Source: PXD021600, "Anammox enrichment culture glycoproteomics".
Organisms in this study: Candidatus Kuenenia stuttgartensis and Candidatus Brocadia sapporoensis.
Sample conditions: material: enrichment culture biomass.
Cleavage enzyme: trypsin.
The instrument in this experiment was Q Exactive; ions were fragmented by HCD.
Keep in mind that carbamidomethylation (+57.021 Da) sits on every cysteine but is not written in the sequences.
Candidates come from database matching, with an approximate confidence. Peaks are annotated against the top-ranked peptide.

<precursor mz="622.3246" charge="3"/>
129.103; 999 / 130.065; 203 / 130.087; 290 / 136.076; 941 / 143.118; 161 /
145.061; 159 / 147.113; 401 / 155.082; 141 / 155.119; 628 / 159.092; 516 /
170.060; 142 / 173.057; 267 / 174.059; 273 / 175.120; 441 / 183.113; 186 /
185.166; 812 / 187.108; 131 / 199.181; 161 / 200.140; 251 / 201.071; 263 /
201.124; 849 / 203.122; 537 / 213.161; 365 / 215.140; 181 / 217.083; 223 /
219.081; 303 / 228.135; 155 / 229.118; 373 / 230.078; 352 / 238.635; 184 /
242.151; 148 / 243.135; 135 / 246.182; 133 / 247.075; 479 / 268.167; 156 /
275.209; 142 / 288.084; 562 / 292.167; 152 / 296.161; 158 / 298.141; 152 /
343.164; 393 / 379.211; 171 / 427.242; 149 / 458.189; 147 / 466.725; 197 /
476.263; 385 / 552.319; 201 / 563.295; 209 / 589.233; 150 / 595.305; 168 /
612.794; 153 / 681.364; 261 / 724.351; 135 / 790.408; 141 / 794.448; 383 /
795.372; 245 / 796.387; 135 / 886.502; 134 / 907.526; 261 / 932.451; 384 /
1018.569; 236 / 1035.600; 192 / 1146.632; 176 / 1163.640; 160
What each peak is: 147.113: y1; 275.209: y2; 552.319: y4; 681.364: y5; 794.448: y6; 907.526: y7; 1035.600: y8; 1163.640: y9; 247.075: b2; 589.233: b5; 129.103: y1-18; 130.087: y1-17; 1018.569: y8-17; 1146.632: y9-17; 219.081: a2; 343.164: IDN internal; 458.189: DIDN internal; 136.076: imm(Y)
Suggested sequence: MDIDNIQQLLENYKK (confident, 99%)
Mass error: +6.4 ppm | Intensity explained: 33% | Cleavages seen: 10 of 14 | Protein's organism: Kuenenia stuttgartiensis